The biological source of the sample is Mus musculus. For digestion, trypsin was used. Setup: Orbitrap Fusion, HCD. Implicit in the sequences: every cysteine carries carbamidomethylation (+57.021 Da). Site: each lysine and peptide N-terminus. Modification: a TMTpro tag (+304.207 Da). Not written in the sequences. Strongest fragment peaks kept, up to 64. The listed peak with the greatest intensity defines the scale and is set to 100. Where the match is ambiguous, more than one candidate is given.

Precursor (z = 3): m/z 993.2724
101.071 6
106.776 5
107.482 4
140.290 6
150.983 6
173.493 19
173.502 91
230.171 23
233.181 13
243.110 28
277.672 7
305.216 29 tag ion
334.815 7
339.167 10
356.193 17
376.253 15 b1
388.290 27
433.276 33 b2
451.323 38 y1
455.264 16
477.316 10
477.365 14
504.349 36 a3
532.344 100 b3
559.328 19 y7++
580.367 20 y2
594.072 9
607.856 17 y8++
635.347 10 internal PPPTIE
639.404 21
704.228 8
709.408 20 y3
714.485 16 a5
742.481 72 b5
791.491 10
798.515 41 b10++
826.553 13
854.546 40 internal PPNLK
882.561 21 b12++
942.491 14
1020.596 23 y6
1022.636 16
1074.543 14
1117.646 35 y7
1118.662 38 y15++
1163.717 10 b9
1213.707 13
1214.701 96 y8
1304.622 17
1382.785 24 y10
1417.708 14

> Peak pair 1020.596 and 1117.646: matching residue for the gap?
Taking the difference yields 97.050, in agreement with proline (P), residue mass 97.053.

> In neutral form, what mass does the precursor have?
Using (m/z − 1.00728) × 3, the mass is 2976.795 Da.

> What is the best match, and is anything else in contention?
AGVPLPPNLKPAPPPTIEEK
Estimated probability: 0.99
Close rivals: n/a

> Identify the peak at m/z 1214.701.
m/z 1214.701 is assigned as y8, that is, the last 8 residues (PPPTIEEK), charge 1+.